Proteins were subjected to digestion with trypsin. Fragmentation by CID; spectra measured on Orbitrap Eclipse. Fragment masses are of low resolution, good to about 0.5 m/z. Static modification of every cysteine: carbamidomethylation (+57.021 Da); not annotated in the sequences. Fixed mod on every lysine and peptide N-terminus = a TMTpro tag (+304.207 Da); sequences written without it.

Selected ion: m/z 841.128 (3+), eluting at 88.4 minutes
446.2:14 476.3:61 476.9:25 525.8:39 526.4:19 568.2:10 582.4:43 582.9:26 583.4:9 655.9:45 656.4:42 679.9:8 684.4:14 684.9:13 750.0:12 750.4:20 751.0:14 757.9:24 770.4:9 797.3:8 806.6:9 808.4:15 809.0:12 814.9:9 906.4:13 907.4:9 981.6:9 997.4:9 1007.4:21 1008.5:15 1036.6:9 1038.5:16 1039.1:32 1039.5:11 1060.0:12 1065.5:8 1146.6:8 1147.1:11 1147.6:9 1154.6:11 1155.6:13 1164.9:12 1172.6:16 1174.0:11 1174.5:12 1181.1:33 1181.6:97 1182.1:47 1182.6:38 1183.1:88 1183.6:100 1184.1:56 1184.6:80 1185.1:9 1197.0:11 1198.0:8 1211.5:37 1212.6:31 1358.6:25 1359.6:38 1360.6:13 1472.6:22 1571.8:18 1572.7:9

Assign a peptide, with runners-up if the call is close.
VKDVIFGFTCANDVTAR
Match probability: 0.99
Runners-up: none in contention

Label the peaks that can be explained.
y4 446.2 | y8 906.4 | y9 1007.4 | y10 1154.6 | y11 1211.5 | y12 1358.6 | y12++ 679.9 | y16++ 1060.0 | b3++ 476.3 | b4++ 525.8 | b5++ 582.4 | b6++ 655.9 | b7++ 684.4 | b8++ 757.9 | b13++ 1038.5 | b16++ 1174.5 | b9++ or a2 808.4 | y8 isotope 907.4 | y9 isotope 1008.5 | y11 isotope 1212.6

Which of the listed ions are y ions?
y4, y8, y9, y10, y11, y12 and y16.